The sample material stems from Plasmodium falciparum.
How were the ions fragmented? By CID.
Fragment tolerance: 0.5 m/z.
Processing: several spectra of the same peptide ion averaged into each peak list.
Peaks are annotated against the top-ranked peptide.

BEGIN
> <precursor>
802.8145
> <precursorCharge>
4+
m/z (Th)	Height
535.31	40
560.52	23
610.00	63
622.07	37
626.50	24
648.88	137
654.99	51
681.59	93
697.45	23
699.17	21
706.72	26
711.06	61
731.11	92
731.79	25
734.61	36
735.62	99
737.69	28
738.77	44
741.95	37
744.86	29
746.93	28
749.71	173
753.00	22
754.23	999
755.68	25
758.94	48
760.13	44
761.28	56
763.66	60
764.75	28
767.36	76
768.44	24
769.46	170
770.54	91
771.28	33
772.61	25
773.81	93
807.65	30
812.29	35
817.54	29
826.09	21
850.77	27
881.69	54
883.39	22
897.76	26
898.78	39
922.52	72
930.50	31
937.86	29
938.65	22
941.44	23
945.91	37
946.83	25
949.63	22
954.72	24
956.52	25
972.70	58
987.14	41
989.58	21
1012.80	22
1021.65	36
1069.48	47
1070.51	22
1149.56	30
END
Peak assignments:
731.11: y13-H3PO4 2+
812.29: b7
941.44: b8
1069.48: b9
1149.56: y10
Best candidate: GDEEEHDEKS[Phospho]LGEDNKS[Phospho]VKDDESEAEK
ID confidence: 75%
Other contenders: GDEEEHDEKS[Phospho]LGEDNKSVKDDES[Phospho]EAEK (25%)
Same sequence; the site is what is uncertain.